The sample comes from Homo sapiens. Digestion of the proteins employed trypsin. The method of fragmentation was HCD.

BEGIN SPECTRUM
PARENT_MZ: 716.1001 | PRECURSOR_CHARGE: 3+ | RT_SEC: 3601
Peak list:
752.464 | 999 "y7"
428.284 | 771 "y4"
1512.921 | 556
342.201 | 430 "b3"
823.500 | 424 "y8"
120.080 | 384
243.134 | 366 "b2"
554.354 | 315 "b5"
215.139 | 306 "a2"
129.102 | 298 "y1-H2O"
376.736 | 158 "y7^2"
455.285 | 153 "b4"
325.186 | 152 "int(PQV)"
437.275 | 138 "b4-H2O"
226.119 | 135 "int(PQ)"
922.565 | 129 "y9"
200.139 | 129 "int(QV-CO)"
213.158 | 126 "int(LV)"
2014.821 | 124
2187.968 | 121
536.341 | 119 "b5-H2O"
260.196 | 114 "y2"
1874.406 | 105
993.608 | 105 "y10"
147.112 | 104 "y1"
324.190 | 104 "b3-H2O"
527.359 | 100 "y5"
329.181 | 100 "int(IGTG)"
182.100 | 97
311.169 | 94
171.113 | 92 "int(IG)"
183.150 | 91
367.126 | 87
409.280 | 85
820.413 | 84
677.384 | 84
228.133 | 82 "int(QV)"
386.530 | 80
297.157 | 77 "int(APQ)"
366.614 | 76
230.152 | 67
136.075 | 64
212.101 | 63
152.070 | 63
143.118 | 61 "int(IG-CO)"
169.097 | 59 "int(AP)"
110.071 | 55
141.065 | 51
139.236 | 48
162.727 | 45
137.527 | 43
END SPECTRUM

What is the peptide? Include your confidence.
ELVLVIGTGISAAVAPQVPALK, probability 0.99